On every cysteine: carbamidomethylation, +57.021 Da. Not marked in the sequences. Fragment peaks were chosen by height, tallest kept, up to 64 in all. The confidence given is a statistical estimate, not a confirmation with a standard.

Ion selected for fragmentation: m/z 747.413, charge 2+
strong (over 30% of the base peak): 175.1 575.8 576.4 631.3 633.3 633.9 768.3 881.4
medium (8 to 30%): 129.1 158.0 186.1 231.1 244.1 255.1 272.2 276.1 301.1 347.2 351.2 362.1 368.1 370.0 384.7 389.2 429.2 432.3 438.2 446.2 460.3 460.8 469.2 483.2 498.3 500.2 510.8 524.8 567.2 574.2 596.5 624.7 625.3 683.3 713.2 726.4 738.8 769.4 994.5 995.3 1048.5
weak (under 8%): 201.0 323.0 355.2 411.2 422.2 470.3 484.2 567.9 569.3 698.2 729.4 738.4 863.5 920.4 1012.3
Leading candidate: IDDRLIHGQVATR
ID confidence: 99%
PTMs: none
Calculated mass: 1492.8110 Da
Bonds covered: 11 of 12
Protein: PTS system mannose-specific EIIAB component (manX, P69799)
Organism: Escherichia coli
Measured neutral mass: 1492.811 Da
Marked peaks:
158.0 y1-NH3
175.1 y1
201.0 a2
276.1 y2
347.2 y3
384.7 y7++
429.2 y4-NH3
432.3 b7++ or y8-H2O++
446.2 y4
483.2 b4-NH3
484.2 b4-NH3 M+1
500.2 b4
524.8 b9++
574.2 y5
575.8 y10++
631.3 y6
633.3 y11++
726.4 b6
738.4 precursor-H2O++
768.3 y7
769.4 y7 M+1
881.4 y8
920.4 b8
994.5 y9
995.3 y9 M+1
1048.5 b9

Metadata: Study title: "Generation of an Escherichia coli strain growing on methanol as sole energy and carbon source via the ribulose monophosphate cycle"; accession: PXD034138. Organism: Escherichia coli. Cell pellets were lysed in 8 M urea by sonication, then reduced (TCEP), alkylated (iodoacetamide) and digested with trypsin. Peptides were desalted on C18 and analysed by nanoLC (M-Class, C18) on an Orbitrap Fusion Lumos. Sample details: material: cells. Peptides were generated by digestion with trypsin. Recorded on Orbitrap Fusion Lumos. MS2 resolution: low (0.5 m/z tolerance).